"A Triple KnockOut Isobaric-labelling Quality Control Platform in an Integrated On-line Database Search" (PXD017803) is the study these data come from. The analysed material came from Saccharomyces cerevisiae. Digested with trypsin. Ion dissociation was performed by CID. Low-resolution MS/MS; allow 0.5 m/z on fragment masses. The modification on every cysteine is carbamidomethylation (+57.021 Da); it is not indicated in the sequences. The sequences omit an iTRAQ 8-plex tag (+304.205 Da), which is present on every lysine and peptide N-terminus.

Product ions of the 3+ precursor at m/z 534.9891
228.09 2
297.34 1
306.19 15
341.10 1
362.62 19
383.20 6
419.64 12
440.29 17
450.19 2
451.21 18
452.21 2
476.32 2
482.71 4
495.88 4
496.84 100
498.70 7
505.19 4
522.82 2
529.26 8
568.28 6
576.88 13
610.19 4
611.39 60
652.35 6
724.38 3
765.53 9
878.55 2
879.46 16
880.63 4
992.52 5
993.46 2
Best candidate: AYLLNICK (confidence 0.99)
Mods: only the fixed ones | Formula: C59[13C]14H123N17[15N]2O18S | Precursor error: +1.9 ppm | Explained intensity: 89% | Backbone bonds with an ion: 5 of 7 | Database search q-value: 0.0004 | Residues whose order the peaks leave open: A1-L3
Explained peaks: 496.84 = b6 2+, 611.39 = y2, 362.62 = y3 2+, 451.21 = y1, 440.29 = b5 2+, 879.46 = b5, 306.19 = y2 2+, 576.88 = b7 2+, 419.64 = y4 2+, 765.53 = b4, 529.26 = parent-H2O 3+, 652.35 = b3, 383.20 = b4 2+, 992.52 = b6, 880.63 = b5 isotope, 724.38 = y3, 452.21 = y1 isotope, 993.46 = b6 isotope